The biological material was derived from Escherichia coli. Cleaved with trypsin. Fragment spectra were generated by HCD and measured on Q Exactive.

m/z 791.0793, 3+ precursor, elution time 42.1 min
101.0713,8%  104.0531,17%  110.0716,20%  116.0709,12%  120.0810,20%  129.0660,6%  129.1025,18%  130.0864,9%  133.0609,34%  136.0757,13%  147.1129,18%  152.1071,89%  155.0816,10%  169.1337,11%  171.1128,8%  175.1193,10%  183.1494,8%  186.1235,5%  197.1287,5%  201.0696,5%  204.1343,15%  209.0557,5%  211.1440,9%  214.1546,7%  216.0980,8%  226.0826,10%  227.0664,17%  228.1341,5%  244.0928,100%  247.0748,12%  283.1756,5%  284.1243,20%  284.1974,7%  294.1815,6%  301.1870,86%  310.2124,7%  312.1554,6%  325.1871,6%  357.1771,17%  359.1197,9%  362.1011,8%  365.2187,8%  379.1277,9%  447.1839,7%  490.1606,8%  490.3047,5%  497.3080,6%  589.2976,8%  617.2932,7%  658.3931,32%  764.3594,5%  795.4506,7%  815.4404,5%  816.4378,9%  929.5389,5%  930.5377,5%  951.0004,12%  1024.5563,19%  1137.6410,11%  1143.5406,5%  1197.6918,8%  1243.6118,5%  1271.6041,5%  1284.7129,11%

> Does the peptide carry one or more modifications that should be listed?
Yes, list crotonylation on K19.

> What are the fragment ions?
y1 (147.1129); y2 (294.1815); y3 (490.3047); y5 (658.3931); y6 (795.4506); y9 (1024.5563); y10 (1137.6410); y11 (1284.7129); y17^2+ (951.0004); b2 (244.0928); b3 (357.1771); y1-H2O (129.1025); y1-NH3 (130.0864); b2-H2O (226.0826); b2-NH3 (227.0664); a2 (216.0980); internal PGE (284.1243); internal LNP (325.1871); internal PAK[+68.0262] (365.2187); internal PGEYGL (617.2932); imm(Q) (101.0713); imm(H) (110.0716); imm(F) (120.0810); imm(Y) (136.0757)

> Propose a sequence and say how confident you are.
DQLNPGEYGLFLGTAHPAK[+68.0262]FK
Est. probability: 0.90